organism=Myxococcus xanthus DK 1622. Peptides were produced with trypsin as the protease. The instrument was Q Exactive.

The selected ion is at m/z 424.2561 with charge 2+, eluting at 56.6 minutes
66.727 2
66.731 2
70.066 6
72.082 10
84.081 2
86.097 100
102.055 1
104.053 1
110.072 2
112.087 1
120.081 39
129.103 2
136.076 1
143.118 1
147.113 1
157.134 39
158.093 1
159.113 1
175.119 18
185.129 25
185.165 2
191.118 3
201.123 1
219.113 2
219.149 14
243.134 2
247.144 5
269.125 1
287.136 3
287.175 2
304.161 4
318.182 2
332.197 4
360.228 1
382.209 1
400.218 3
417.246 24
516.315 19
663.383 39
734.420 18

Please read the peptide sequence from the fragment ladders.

Charge 2+ and m/z 424.2561 put the neutral mass of the precursor at 846.498 Da.

Series: y; read from: C-terminus; start: water plus a proton (19.018):
y1 175.119: +156.101 = R
y2 304.161: +129.042 = E
y3 417.246: +113.085 = L/I
y4 516.315: +99.069 = V
y5 663.383: +147.068 = F
y6 734.420: +71.037 = A
The last y ion falls 113.08 short of MH+, which corresponds to L/I

Here is the b series, read from the N-terminus and starting from a proton (1.007):
b2 185.129: +184.122 = possibly A + L/I
b3 332.197: +147.068 = F

The matched peptide is LAFVLER, calculated mass 846.496 Da. Caveat: nothing in these steps tells L from I.

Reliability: confident
Marked peaks: 175.119 y1; 304.161 y2; 417.246 y3; 516.315 y4; 663.383 y5; 734.420 y6; 185.129 b2; 332.197 b3; 158.093 y1-NH3; 287.136 y2-NH3; 400.218 y3-NH3; 157.134 a2; 191.118 int. AF-CO; 219.113 int. AF; 219.149 int. FV-CO; 243.134 int. LE; 247.144 int. FV; 318.182 int. AFV; 360.228 int. FVL; 72.082 imm(V); 86.097 imm(L/I); 102.055 imm(E); 112.087 imm(R-NH3); 120.081 imm(F)